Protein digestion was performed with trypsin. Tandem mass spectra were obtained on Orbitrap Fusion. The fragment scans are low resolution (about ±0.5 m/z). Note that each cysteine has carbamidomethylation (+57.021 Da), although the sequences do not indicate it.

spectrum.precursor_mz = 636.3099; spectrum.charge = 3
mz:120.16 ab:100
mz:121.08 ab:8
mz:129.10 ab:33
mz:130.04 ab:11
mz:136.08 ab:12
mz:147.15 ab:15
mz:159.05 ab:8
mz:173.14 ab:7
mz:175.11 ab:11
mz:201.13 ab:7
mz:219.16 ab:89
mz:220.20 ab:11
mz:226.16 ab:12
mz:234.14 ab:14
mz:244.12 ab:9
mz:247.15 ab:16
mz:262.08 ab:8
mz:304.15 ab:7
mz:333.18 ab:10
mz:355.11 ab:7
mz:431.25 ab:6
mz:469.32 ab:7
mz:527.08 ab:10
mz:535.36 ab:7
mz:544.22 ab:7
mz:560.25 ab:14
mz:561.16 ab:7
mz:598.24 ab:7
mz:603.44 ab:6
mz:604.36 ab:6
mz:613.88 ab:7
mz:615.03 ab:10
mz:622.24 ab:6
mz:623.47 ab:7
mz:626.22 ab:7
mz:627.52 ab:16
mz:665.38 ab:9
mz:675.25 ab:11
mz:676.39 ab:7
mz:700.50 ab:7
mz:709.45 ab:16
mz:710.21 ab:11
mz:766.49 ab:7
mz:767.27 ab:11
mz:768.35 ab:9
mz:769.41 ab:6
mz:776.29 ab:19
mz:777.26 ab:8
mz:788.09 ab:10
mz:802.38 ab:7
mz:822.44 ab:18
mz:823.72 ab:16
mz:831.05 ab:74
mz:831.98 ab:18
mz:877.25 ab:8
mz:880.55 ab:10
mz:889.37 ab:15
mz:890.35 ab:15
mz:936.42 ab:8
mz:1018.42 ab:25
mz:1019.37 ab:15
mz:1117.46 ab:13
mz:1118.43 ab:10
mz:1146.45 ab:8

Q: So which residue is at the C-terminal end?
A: That is lysine (K).

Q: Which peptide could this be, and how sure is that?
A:
* FVGADGNEVELTDEQRK	0.99

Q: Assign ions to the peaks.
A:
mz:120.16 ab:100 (F immonium)
mz:121.08 ab:8 (?)
mz:129.10 ab:33 (y1-H2O)
mz:130.04 ab:11 (?)
mz:136.08 ab:12 (?)
mz:147.15 ab:15 (y1)
mz:159.05 ab:8 (?)
mz:173.14 ab:7 (?)
mz:175.11 ab:11 (?)
mz:201.13 ab:7 (?)
mz:219.16 ab:89 (a2)
mz:220.20 ab:11 (?)
mz:226.16 ab:12 (?)
mz:234.14 ab:14 (?)
mz:244.12 ab:9 (?)
mz:247.15 ab:16 (b2)
mz:262.08 ab:8 (?)
mz:304.15 ab:7 (b3)
mz:333.18 ab:10 (?)
mz:355.11 ab:7 (?)
mz:431.25 ab:6 (y3)
mz:469.32 ab:7 (?)
mz:527.08 ab:10 (?)
mz:535.36 ab:7 (?)
mz:544.22 ab:7 (?)
mz:560.25 ab:14 (y4)
mz:561.16 ab:7 (?)
mz:598.24 ab:7 (?)
mz:603.44 ab:6 (?)
mz:604.36 ab:6 (?)
mz:613.88 ab:7 (?)
mz:615.03 ab:10 (?)
mz:622.24 ab:6 (?)
mz:623.47 ab:7 (?)
mz:626.22 ab:7 (?)
mz:627.52 ab:16 (?)
mz:665.38 ab:9 (b13-H2O++)
mz:675.25 ab:11 (y5)
mz:676.39 ab:7 (?)
mz:700.50 ab:7 (?)
mz:709.45 ab:16 (y12++)
mz:710.21 ab:11 (?)
mz:766.49 ab:7 (?)
mz:767.27 ab:11 (y13++)
mz:768.35 ab:9 (?)
mz:769.41 ab:6 (?)
mz:776.29 ab:19 (y6)
mz:777.26 ab:8 (y6 M+1)
mz:788.09 ab:10 (?)
mz:802.38 ab:7 (y14++)
mz:822.44 ab:18 (?)
mz:823.72 ab:16 (?)
mz:831.05 ab:74 (y15++)
mz:831.98 ab:18 (?)
mz:877.25 ab:8 (?)
mz:880.55 ab:10 (y16++)
mz:889.37 ab:15 (y7 or b9)
mz:890.35 ab:15 (?)
mz:936.42 ab:8 (?)
mz:1018.42 ab:25 (y8 or b10)
mz:1019.37 ab:15 (?)
mz:1117.46 ab:13 (y9)
mz:1118.43 ab:10 (y9 M+1)
mz:1146.45 ab:8 (?)

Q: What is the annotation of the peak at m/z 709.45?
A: The ion y12++ gives the peak at m/z 709.45; it corresponds to the last 12 residues (GNEVELTDEQRK), charge 2+.